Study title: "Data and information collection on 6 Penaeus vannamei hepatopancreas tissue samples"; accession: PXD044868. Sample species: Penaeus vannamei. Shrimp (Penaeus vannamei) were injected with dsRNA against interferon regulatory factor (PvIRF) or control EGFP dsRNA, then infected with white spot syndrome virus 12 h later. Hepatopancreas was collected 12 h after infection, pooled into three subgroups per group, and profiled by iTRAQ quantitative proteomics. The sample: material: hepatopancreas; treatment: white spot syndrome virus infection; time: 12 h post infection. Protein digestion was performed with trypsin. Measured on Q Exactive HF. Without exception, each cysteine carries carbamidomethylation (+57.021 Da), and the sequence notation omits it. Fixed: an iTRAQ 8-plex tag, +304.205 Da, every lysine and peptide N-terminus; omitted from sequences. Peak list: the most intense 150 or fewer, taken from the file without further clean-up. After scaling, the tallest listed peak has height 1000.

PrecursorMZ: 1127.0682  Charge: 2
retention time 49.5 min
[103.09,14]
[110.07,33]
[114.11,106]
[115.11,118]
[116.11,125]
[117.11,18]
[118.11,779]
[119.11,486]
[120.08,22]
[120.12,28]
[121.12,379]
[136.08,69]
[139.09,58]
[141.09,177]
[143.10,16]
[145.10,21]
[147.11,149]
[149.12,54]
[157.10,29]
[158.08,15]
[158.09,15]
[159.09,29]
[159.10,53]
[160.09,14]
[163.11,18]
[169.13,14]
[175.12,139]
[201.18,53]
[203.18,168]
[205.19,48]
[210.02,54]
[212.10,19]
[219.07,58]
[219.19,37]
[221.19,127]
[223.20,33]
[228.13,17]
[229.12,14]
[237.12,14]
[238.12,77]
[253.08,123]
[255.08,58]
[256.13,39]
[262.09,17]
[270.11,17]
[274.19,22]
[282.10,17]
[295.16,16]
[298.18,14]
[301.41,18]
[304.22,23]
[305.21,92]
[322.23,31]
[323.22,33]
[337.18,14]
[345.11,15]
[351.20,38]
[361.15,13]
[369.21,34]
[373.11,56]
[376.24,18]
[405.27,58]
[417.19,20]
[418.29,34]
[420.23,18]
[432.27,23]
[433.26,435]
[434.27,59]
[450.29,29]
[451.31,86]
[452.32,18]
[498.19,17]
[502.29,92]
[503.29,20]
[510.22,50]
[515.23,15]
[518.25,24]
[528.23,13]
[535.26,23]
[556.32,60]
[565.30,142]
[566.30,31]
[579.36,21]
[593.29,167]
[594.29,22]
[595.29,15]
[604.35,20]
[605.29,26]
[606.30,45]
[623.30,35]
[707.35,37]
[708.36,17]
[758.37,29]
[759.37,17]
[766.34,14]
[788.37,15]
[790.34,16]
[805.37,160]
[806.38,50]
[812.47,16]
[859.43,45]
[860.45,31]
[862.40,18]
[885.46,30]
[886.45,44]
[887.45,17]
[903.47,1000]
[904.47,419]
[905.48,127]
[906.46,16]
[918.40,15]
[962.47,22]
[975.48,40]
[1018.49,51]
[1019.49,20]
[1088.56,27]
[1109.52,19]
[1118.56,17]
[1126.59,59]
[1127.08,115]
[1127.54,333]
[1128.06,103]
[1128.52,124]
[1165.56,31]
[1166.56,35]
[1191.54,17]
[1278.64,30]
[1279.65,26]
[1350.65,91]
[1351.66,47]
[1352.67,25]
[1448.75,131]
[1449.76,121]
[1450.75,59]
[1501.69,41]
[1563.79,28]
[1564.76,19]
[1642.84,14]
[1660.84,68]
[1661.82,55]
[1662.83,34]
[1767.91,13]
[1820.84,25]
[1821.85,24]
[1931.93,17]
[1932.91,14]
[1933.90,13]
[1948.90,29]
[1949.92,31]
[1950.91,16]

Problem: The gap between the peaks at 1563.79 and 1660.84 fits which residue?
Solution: Gap 97.05: proline (P), residue mass 97.05.

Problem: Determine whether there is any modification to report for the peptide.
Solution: No modification to report.

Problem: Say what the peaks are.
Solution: reporter at 114.11; reporter at 115.11; reporter at 116.11; reporter at 117.11; reporter at 118.11; reporter at 119.11; reporter at 120.12; reporter at 121.12; y1-NH3 at 158.09; y1 at 175.12; internal TC at 262.09; internal PDG at 270.11; y2 at 274.19; internal PVT at 298.18; internal TCV at 361.15; internal PVTA at 369.21; a1 at 405.27; y3-NH3 at 417.19; b1 at 433.26; b1 isotope at 434.27; y4-NH3 at 518.25; y4 at 535.26; a2 at 565.30; a2 isotope at 566.30; b2 at 593.29; b2 isotope at 594.29; y5 at 606.30; y6 at 707.35; y6 isotope at 708.36; b4-NH3 at 788.37; b4 at 805.37; b4 isotope at 806.38; b5 at 862.40; y8-H2O at 885.46; y8-NH3 at 886.45; y8-NH3 isotope at 887.45; y8 at 903.47; y8 isotope at 904.47; y8 2nd isotope at 905.48; b6 at 975.48; y9 at 1018.49; b7 at 1088.56; parent-NH3++ at 1118.56; y10 at 1165.56; y10 isotope at 1166.56; y11 at 1278.64; y11 isotope at 1279.65; b9 at 1350.65; b9 isotope at 1351.66; b9 2nd isotope at 1352.67; y13 at 1448.75; y13 isotope at 1449.76; y13 2nd isotope at 1450.75; y14 at 1563.79; y15-H2O at 1642.84; y15 at 1660.84; y16 at 1820.84; y16 isotope at 1821.85

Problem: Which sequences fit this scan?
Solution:
#1 QCPDGLLFDPVTATCVR: 0.99

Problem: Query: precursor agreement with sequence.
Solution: Theoretical m/z = 1127.0691, thus error = -0.8 ppm.

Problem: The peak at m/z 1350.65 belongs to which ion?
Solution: The identity of the m/z 1350.65 peak is b9: the first 9 residues (QCPDGLLFD), charge 1+.

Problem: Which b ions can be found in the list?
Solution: b1, b2, b4, b5, b6, b7 and b9.